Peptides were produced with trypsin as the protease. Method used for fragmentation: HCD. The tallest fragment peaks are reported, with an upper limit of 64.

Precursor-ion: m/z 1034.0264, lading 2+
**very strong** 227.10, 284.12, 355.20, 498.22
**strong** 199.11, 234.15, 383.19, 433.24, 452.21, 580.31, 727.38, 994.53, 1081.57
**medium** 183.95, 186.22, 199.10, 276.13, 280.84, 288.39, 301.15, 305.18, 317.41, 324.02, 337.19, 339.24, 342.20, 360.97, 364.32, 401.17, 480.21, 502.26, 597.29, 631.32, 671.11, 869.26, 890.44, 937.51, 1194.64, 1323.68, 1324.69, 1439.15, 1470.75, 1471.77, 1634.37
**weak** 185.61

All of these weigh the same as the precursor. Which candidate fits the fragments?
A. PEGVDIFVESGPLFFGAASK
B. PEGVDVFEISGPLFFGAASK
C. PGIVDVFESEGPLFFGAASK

B (PEGVDVFEISGPLFFGAASK). Matched fragment ions of the b and y series: 12 for A, 15 for B and 7 for C.

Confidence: 99%
What each peak is:
* 199.11 = a2
* 227.10 = b2
* 234.15 = y2
* 276.13 = internal-FGA
* 284.12 = b3
* 305.18 = y3
* 355.20 = a4
* 383.19 = b4
* 401.17 = internal-EGVD
* 433.24 = y5
* 480.21 = b5-H2O
* 498.22 = b5
* 580.31 = y6
* 597.29 = b6
* 727.38 = y7
* 937.51 = y9
* 994.53 = y10
* 1081.57 = y11
* 1194.64 = y12
* 1470.75 = y14